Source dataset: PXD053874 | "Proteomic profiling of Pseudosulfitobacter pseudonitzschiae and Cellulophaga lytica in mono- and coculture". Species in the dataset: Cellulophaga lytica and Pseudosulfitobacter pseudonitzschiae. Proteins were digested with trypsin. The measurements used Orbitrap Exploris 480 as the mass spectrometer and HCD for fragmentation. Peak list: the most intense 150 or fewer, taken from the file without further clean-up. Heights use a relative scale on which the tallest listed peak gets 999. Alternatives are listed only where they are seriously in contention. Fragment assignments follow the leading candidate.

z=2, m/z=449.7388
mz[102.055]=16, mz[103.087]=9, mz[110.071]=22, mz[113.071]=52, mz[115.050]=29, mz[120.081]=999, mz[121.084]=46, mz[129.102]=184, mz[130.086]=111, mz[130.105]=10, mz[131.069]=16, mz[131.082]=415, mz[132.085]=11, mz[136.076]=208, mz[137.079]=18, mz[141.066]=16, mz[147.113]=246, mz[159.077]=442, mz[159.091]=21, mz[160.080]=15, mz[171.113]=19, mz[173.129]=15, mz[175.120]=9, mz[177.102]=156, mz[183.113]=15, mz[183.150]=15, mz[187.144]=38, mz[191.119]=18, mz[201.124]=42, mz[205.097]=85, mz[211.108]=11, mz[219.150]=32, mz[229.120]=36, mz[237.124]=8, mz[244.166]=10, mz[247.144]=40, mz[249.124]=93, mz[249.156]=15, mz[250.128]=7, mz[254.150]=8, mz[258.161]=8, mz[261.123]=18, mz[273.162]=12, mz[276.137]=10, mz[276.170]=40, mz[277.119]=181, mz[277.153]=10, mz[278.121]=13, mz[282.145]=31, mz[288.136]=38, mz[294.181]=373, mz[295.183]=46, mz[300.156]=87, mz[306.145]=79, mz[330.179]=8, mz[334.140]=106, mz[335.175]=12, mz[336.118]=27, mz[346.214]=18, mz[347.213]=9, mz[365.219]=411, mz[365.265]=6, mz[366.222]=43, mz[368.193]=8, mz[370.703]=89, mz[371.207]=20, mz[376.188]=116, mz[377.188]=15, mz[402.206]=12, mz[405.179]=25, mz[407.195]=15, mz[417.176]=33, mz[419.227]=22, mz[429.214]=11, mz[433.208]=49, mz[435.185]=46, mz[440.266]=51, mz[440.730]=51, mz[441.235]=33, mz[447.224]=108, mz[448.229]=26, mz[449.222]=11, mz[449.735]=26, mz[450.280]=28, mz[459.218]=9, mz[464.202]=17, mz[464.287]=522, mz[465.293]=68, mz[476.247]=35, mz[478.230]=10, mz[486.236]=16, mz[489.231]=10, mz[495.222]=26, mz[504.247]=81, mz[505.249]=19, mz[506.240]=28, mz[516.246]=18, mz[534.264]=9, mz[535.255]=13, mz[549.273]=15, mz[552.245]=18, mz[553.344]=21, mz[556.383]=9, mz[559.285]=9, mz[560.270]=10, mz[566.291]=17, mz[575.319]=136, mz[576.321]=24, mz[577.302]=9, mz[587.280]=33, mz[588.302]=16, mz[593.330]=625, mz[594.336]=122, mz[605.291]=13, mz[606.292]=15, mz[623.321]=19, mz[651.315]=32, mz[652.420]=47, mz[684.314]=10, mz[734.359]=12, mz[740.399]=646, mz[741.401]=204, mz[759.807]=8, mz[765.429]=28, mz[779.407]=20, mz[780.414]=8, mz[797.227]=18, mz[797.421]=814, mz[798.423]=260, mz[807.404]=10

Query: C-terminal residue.
K = lysine.

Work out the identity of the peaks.
147.113 = y_1, 294.181 = y_2, 365.219 = y_3, 464.287 = y_4, 593.330 = y_5, 740.399 = y_6, 370.703 = y_6^2+, 797.421 = y_7, 159.077 = b_2, 306.145 = b_3, 435.185 = b_4, 605.291 = b_6, 129.102 = y_1-H2O, 130.086 = y_1-NH3, 276.170 = y_2-H2O, 277.153 = y_2-NH3, 575.319 = y_5-H2O, 779.407 = y_7-H2O, 141.066 = b_2-H2O, 288.136 = b_3-H2O, 417.176 = b_4-H2O, 516.246 = b_5-H2O, 587.280 = b_6-H2O, 734.359 = b_7-H2O, 131.082 = a_2, 407.195 = a_4, 577.302 = a_6, 440.730 = p-H2O^2+, 449.735 = p^2+, 171.113 = internal-VA, 177.102 = internal-GF-CO, 201.124 = internal-EV-CO, 205.097 = internal-GF, 211.108 = internal-EV-H2O, 229.120 = internal-EV, 249.124 = internal-FE-CO, 277.119 = internal-FE, 282.145 = internal-EVA-H2O, 300.156 = internal-EVA, 334.140 = internal-GFE, 376.188 = internal-FEV, 433.208 = internal-GFEV, 447.224 = internal-FEVA, 102.055 = immonium E, 120.081 = immonium F, 121.084 = immonium F 13C, 130.105 = y_1-H2O 13C, 132.085 = a_2 13C, 160.080 = b_2 13C, 250.128 = internal-FE-CO 13C, 278.121 = internal-FE 13C, 295.183 = y_2 13C, 366.222 = y_3 13C, 371.207 = y_6^2+ 13C, 377.188 = internal-FEV 13C, 441.235 = p-H2O^2+ 13C, 448.229 = internal-FEVA 13C, 465.293 = y_4 13C, 576.321 = y_5-H2O 13C, 594.336 = y_5 13C, 741.401 = y_6 13C, 780.414 = y_7-H2O 13C, 798.423 = y_7 13C

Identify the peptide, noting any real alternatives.
TGFEVAFK
How sure: 0.99

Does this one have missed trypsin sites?
No.

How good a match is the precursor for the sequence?
theoretical_mz=449.7371; error=+3.8 ppm.